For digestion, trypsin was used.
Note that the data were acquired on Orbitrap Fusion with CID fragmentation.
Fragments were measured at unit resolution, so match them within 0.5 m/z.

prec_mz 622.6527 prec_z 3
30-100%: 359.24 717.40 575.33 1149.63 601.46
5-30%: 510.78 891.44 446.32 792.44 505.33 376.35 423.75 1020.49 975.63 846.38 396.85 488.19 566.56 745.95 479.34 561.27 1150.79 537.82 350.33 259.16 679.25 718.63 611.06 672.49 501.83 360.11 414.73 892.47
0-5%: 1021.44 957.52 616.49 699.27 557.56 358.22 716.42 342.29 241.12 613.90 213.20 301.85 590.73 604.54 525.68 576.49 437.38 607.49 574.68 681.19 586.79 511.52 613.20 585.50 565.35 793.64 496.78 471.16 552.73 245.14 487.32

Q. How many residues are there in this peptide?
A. 14 amino acid residues.

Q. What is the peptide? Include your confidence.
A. RGTSYNLVEEPDEK(+229.16) - secure

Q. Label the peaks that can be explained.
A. 376.35 [y1], 505.33 [y2], 717.40 [y4], 846.38 [y5], 423.75 [y5 2+], 975.63 [y6], 537.82 [y7 2+], 565.35 [b5], 679.25 [b6], 792.44 [b7], 396.85 [b7 2+], 891.44 [b8], 446.32 [b8 2+], 1020.49 [b9], 510.78 [b9 2+], 1149.63 [b10], 575.33 [b10 2+], 745.95 [b13 2+], 957.52 [y6-H2O], 566.56 [b10-H2O 2+], 359.24 [y4 2+ or y1-NH3], 488.19 [y6 2+ or y2-NH3], 892.47 [b8 iso1], 1021.44 [b9 iso1], 1150.79 [b10 iso1]

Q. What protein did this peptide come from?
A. glycine dehydrogenase (aminomethyl-transferring) (B0F466), residues 324 to 337 (other genes whose proteins hold it: 1).

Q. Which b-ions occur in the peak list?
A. b5, b6, b7, b8, b9, b10 and b13.

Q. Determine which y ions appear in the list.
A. y1, y2, y4, y5, y6 and y7.

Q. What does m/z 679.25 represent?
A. Peak m/z 679.25 -> b6: the first 6 residues (RGTSYN), charge 1+.